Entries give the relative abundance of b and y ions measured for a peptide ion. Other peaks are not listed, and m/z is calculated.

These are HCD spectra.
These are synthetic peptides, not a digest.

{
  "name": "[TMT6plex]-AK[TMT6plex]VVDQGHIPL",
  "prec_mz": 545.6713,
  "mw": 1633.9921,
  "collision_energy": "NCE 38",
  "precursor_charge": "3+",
  "mzs": [229.155, 329.736, 342.239, 379.270, 428.805, 486.318, 550.347, 578.858, 647.388, 658.465, 703.930, 757.534, 856.602, 971.629, 1099.688, 1156.709],
  "intensities": [999, 10, 20, 30, 60, 400, 190, 779, 340, 10, 10, 10, 10, 30, 10, 60],
  "ion": ["y2", "b2 2+", "y3", "b3 2+", "b4 2+", "b5 2+", "b6 2+", "b7 2+", "b8 2+", "b2", "b9 2+", "b3", "b4", "b5", "b6", "b7"]
}

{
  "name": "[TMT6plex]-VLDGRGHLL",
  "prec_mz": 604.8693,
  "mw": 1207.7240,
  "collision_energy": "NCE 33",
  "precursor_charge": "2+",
  "mzs": [245.186, 329.239, 382.245, 385.740, 414.250, 439.266, 442.323, 482.780, 539.322, 557.350, 595.367, 614.371, 652.389, 767.416, 770.472, 880.500],
  "intensities": [40, 380, 50, 100, 60, 80, 150, 330, 579, 979, 40, 30, 999, 90, 50, 270],
  "ion": ["y2", "b1", "y3", "b5 2+", "b6 2+", "y4", "b2", "b7 2+", "b8 2+", "b3", "y5", "b4", "y6", "y7", "b5", "y8"]
}

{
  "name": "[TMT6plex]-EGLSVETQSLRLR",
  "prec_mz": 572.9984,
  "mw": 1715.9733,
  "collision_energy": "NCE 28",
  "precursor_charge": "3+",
  "mzs": [175.119, 279.198, 288.203, 322.714, 359.213, 386.743, 416.234, 437.267, 501.788, 529.318, 594.838, 616.350, 644.420, 651.380, 679.891, 715.419, 771.938, 844.461, 945.509],
  "intensities": [410, 40, 90, 40, 70, 40, 50, 999, 40, 90, 70, 280, 70, 40, 160, 390, 310, 330, 40],
  "ion": ["y1", "y4 2+", "y2", "y5 2+", "b1", "y6 2+", "b2", "y7 2+", "y8 2+", "b3", "y10 2+", "b4", "y5", "y11 2+", "y12 2+", "b5", "b12 2+", "b6", "b7"]
}

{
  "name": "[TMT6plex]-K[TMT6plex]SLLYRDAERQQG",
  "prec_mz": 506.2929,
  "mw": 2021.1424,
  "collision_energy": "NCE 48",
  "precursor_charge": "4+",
  "mzs": [204.098, 294.218, 332.156, 337.734, 394.276, 407.269, 445.611, 450.818, 469.290, 488.258, 512.305, 532.349, 564.338, 587.428, 610.400, 617.300, 618.310, 667.913, 674.460, 688.337, 718.368, 767.953, 787.544, 803.364],
  "intensities": [50, 170, 20, 619, 999, 60, 270, 490, 50, 190, 160, 120, 40, 50, 20, 70, 50, 40, 30, 320, 30, 40, 30, 160],
  "ion": ["y2", "b1 2+", "y3", "b2 2+", "b3 2+", "b6 3+", "b7 3+", "b4 2+", "b8 3+", "y4", "b9 3+", "b5 2+", "b10 3+", "b1", "b6 2+", "y5", "y10 2+", "b7 2+", "b2", "y6", "y12 2+", "b9 2+", "b3", "y7"]
}

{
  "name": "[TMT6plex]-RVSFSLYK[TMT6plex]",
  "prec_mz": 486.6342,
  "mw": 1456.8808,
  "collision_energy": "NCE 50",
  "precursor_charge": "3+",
  "mzs": [193.639, 286.690, 360.224, 376.276, 386.271, 403.740, 460.282, 485.340, 539.339, 572.372, 652.423, 719.440, 739.455, 806.472, 886.524, 919.556],
  "intensities": [480, 170, 50, 999, 350, 140, 10, 50, 709, 110, 80, 130, 70, 160, 10, 30],
  "ion": ["b1 2+", "b3 2+", "b4 2+", "y1", "b1", "b5 2+", "b6 2+", "b2", "y2", "b3", "y3", "b4", "y4", "b5", "y5", "b6"]
}

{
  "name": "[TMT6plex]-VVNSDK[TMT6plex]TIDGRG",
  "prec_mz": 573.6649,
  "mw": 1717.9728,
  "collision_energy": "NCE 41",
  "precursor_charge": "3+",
  "mzs": [232.140, 289.162, 329.239, 404.189, 428.307, 488.293, 517.273, 542.350, 545.806, 551.337, 589.322, 601.861, 618.321, 629.382, 646.344, 658.403, 695.878, 715.916, 744.409, 975.578, 1090.605, 1177.637, 1291.680, 1390.749],
  "intensities": [90, 999, 270, 50, 150, 210, 40, 110, 10, 110, 30, 130, 60, 40, 50, 40, 130, 240, 290, 20, 10, 20, 30, 40],
  "ion": ["y2", "y3", "b1", "y4", "b2", "y7 2+", "y5", "b3", "y8 2+", "b6 2+", "y9 2+", "b7 2+", "y6", "b4", "y10 2+", "b8 2+", "y11 2+", "b9 2+", "b5", "y7", "y8", "y9", "y10", "y11"]
}

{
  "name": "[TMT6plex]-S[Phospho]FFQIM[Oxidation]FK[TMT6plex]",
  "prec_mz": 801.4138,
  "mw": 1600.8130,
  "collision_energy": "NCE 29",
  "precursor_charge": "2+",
  "mzs": [376.276, 397.169, 523.344, 544.237, 670.380, 691.305, 783.464, 819.364, 911.522, 932.448, 1058.591, 1079.483, 1205.659, 1226.552],
  "intensities": [669, 999, 629, 90, 509, 370, 430, 519, 240, 360, 210, 70, 300, 90],
  "ion": ["y1", "b1", "y2", "b2", "y3", "b3", "y4", "b4", "y5", "b5", "y6", "b6", "y7", "b7"]
}

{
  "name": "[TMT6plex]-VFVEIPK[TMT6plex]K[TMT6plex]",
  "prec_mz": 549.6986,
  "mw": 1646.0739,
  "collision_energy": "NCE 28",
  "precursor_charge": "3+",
  "mzs": [329.239, 376.276, 415.797, 472.339, 476.307, 536.860, 575.375, 586.394, 636.410, 659.929, 704.418, 817.502, 830.586],
  "intensities": [420, 90, 619, 569, 160, 250, 120, 230, 120, 999, 350, 180, 150],
  "ion": ["b1", "y1", "y3 2+", "y4 2+", "b2", "y5 2+", "b3", "y6 2+", "b7 2+", "y7 2+", "b4", "b5", "y3"]
}

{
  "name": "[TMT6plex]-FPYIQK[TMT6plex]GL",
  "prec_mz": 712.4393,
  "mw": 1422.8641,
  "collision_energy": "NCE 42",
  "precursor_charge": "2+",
  "mzs": [377.239, 474.291, 524.324, 546.381, 618.381, 637.355, 674.440, 750.439, 787.524, 878.497, 950.587, 1047.640],
  "intensities": [999, 100, 10, 320, 20, 210, 280, 100, 150, 60, 70, 310],
  "ion": ["b1", "b2", "y7 2+", "y3", "b6 2+", "b3", "y4", "b4", "y5", "b5", "y6", "y7"]
}

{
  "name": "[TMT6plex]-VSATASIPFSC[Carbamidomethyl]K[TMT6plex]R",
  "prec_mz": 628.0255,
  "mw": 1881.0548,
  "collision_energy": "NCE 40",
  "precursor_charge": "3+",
  "mzs": [175.119, 266.692, 329.239, 346.707, 390.223, 416.271, 463.758, 487.308, 512.284, 532.377, 568.826, 588.355, 612.342, 647.861, 659.393, 698.384, 733.903, 746.425, 777.419, 779.440, 854.479, 859.509, 926.508, 1023.561, 1103.630, 1136.645, 1223.677, 1294.714, 1395.762, 1466.799, 1553.831],
  "intensities": [270, 30, 370, 20, 40, 200, 20, 260, 549, 30, 50, 390, 50, 50, 519, 70, 60, 829, 260, 90, 110, 130, 100, 999, 10, 70, 120, 90, 70, 20, 60],
  "ion": ["y1", "y2 2+", "b1", "y3 2+", "y4 2+", "b2", "y5 2+", "b3", "y6 2+", "y2", "y7 2+", "b4", "y8 2+", "y9 2+", "b5", "y10 2+", "y11 2+", "b6", "y12 2+", "y4", "b12 2+", "b7", "y5", "y6", "b9", "y7", "y8", "y9", "y10", "y11", "y12"]
}

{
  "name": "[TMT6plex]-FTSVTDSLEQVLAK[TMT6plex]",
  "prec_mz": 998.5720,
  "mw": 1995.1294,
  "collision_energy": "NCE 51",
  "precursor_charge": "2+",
  "mzs": [376.276, 377.239, 447.313, 478.286, 560.397, 565.318, 659.465, 664.387, 765.434, 880.461, 967.493, 1080.578, 1209.620],
  "intensities": [370, 999, 300, 699, 140, 929, 50, 370, 140, 679, 270, 40, 50],
  "ion": ["y1", "b1", "y2", "b2", "y3", "b3", "y4", "b4", "b5", "b6", "b7", "b8", "b9"]
}

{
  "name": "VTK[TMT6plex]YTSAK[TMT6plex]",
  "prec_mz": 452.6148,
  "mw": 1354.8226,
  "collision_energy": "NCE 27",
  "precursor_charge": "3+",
  "mzs": [201.123, 376.276, 411.750, 447.313, 534.345, 558.381, 578.361, 628.884, 635.393, 721.445],
  "intensities": [110, 270, 90, 380, 999, 350, 330, 150, 330, 60],
  "ion": ["b2", "y1", "b5 2+", "y2", "y3", "b3", "y6 2+", "y7 2+", "y4", "b4"]
}

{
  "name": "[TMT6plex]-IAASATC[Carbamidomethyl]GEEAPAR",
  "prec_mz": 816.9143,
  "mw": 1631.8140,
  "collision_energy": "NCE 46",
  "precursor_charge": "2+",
  "mzs": [175.119, 246.156, 343.209, 343.254, 414.246, 414.291, 485.328, 543.289, 572.361, 643.398, 672.331, 729.353, 744.445, 889.383, 904.476, 961.497, 990.431, 1061.468, 1090.540, 1148.500, 1219.537, 1290.574],
  "intensities": [999, 50, 410, 909, 629, 579, 450, 220, 480, 290, 20, 100, 140, 50, 40, 60, 30, 30, 50, 30, 60, 70],
  "ion": ["y1", "y2", "y3", "b1", "y4", "b2", "b3", "y5", "b4", "b5", "y6", "y7", "b6", "y8", "b7", "b8", "y9", "y10", "b9", "y11", "y12", "y13"]
}